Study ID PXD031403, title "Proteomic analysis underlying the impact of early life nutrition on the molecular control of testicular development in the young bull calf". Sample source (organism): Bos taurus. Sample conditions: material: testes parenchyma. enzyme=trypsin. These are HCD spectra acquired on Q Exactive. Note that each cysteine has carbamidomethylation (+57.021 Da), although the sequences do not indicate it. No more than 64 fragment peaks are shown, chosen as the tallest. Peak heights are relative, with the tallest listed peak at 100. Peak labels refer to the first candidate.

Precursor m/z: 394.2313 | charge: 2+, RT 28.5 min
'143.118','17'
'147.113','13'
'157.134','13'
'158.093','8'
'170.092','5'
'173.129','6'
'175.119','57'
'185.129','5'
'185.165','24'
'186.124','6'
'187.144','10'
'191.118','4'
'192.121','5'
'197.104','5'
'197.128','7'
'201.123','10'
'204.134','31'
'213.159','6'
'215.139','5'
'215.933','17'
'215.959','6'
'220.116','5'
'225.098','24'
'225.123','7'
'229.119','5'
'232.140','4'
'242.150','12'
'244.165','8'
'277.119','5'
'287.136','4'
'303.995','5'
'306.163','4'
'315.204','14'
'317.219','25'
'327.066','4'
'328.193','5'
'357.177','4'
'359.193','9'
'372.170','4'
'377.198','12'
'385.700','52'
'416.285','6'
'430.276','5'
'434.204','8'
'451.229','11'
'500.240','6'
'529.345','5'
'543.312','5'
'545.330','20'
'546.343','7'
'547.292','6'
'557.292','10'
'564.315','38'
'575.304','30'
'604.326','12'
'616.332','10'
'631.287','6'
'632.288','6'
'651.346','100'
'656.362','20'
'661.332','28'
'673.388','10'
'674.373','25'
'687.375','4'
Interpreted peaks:
m/z 147.113: y1
m/z 204.134: y2
m/z 317.219: y3
m/z 575.304: y5
m/z 674.373: y6
m/z 213.159: b2
m/z 186.124: y2-H2O
m/z 557.292: y5-H2O
m/z 656.362: y6-H2O
m/z 185.165: a2
Peptide matches:
* IVEELGK - 55%
* IVEEGIK - 35%
* LDELLGK - 10%
More than one peptide fits the precursor and some of the fragments.
Neutral mass: 786.448 Da